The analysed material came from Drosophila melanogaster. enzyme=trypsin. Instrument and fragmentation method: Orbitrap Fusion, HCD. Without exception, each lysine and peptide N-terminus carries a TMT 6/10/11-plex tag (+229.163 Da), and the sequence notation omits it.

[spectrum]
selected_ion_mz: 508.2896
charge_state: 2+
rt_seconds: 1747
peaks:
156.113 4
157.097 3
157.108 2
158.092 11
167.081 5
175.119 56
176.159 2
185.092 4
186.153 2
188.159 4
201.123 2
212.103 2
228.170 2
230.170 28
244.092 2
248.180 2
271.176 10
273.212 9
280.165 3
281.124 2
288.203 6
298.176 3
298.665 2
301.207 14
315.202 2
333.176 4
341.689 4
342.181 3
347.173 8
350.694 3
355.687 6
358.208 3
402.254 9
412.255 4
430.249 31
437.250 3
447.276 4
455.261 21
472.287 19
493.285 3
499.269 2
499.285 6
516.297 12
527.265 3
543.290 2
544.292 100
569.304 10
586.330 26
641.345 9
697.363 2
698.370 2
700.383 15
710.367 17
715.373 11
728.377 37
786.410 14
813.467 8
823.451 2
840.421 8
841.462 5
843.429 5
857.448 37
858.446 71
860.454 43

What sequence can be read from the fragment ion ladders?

The precursor at m/z 508.2896, charge 2+, has a neutral mass of 1014.565 Da.

Take water plus a proton (19.018) as the start and read the y series from the C-terminus:
y1 175.119: +156.101 = R
y2 288.203: +113.084 = L/I
y4 472.287: +184.084 = a gap (could be P + S, in either order)
y5 586.330: +114.043 = N
y6 715.373: +129.043 = E
Whole peptide (MH+) minus the last y ion: 300.20 = A with the terminal +229.16

The b series is read from the N-terminus and starts from a proton (1.007):
b1 301.207: +300.200 = A with the terminal +229.16
b2 430.249: +129.042 = E
b3 544.292: +114.043 = N
b4 641.345: +97.053 = P
b5 728.377: +87.032 = S
b6 841.462: +113.085 = L/I
Between the last b ion and the whole peptide (MH+ - H2O): 156.10 = R

The matched peptide reads AENPSLR and has a calculated mass of 1014.566 Da. The masses do not tell L from I, so that choice is not read from the ladders.

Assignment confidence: almost certain
Matched peaks: 157.097: int. PS-CO | 157.108: y1-H2O | 158.092: y1-NH3 | 167.081: int. PS-H2O | 175.119: y1 | 185.092: int. PS | 201.123: int. SL | 212.103: int. NP | 230.170: tag ion | 244.092: int. EN | 271.176: y2-NH3 | 273.212: a1 | 280.165: int. PSL-H2O | 288.203: y2 | 298.176: int. PSL | 301.207: b1 | 358.208: y3-NH3 | 402.254: a2 | 430.249: b2 | 455.261: y4-NH3 | 472.287: y4 | 499.285: p-H2O++ | 516.297: a3 | 527.265: b3-NH3 | 544.292: b3 | 569.304: y5-NH3 | 586.330: y5 | 641.345: b4 | 697.363: y6-H2O | 700.383: a5 | 710.367: b5-H2O | 715.373: y6 | 728.377: b5 | 813.467: a6 | 823.451: b6-H2O | 841.462: b6